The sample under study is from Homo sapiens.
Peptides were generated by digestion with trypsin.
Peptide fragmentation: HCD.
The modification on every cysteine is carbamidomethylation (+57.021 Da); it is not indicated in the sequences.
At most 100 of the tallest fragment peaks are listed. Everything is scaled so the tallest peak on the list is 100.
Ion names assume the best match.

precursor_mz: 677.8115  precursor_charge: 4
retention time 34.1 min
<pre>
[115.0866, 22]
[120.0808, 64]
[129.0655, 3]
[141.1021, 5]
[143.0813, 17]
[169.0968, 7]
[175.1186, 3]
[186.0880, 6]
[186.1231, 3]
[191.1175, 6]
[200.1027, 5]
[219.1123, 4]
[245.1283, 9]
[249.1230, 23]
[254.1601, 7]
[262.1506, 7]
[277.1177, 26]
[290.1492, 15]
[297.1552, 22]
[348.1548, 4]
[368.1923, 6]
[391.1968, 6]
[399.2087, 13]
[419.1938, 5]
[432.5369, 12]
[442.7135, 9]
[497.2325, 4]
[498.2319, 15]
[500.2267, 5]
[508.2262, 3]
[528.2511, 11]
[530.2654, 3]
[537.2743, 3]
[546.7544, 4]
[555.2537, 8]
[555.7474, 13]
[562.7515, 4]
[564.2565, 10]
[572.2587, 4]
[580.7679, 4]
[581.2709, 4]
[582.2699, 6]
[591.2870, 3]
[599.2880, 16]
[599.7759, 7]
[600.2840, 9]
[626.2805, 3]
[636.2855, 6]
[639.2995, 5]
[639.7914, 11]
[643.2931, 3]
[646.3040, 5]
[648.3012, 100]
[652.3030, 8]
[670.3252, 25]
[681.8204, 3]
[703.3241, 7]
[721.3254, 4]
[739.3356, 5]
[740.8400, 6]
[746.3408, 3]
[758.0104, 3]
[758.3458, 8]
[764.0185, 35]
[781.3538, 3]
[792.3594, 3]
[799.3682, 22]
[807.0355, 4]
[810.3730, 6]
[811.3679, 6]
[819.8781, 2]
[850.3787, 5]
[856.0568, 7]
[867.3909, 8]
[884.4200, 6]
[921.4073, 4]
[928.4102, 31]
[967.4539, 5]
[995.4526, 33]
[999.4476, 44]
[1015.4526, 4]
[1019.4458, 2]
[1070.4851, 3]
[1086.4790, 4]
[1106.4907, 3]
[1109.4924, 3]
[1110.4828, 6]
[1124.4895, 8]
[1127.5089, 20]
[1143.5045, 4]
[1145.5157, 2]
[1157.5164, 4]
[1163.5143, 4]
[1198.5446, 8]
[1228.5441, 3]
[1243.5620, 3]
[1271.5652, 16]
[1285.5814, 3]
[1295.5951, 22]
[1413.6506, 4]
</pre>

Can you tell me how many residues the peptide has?
A total of 26 residues.

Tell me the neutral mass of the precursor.
2707.217 Da, obtained as 4 × (m/z − 1.00728).

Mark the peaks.
y1 175.1186; y2 262.1506; y3 399.2087; y4 528.2511; y5 599.2880; y6 670.3252; y7 799.3682; y8 928.4102; y9 999.4476; y9²⁺ 500.2267; y10 1127.5089; y10²⁺ 564.2565; y11 1198.5446; y11²⁺ 599.7759; y12 1295.5951; y12²⁺ 648.3012; y12³⁺ 432.5369; y14²⁺ 740.8400; y16²⁺ 819.8781; y22²⁺ 1145.5157; y22³⁺ 764.0185; y23³⁺ 807.0355; y24³⁺ 856.0568; b2 143.0813; b3 290.1492; b4 419.1938; b10 1070.4851; b11 1157.5164; b13 1285.5814; b13²⁺ 643.2931; y7-H2O 781.3538; y10-H2O 1109.4924; y10-NH3 1110.4828; y10-H2O²⁺ 555.2537; y10-NH3²⁺ 555.7474; y12-H2O²⁺ 639.2995; y12-NH3²⁺ 639.7914; y13-H2O²⁺ 703.3241; y16-NH3²⁺ 811.3679; b5-H2O 498.2319; a2 115.0866; a4 391.1968; internal-AG 129.0655; internal-PA-CO 141.1021; internal-PA 169.0968; internal-GQ 186.0880; internal-AF-CO 191.1175; internal-AQ 200.1027; internal-AF 219.1123; internal-FE-CO 249.1230; internal-PR 254.1601; internal-FE 277.1177; internal-QPA 297.1552; internal-AFE 348.1548; internal-PAQA 368.1923; internal-PAQAE 497.2325; internal-PRPGE 537.2743; internal-PAQAEE 626.2805; internal-PRPGED 652.3030; F immonium 120.0808

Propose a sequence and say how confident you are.
AAFEPRPGEDSAGQPAQAEEAAEHSR [99%]

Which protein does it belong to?
Tigger transposable element-derived protein 5 (TIGD5, Q53EQ6), residues 483 to 508.

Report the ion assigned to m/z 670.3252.
That's y6 at m/z 670.3252, in other words the last 6 residues (AAEHSR), charge 1+.

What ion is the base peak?
The ion observed at m/z 648.3012 is y12²⁺. It represents the last 12 residues (PAQAEEAAEHSR), charge 2+.

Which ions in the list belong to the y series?
y1, y2, y3, y4, y5, y6, y7, y8, y9, y10, y11, y12, y14, y16, y22, y23 and y24.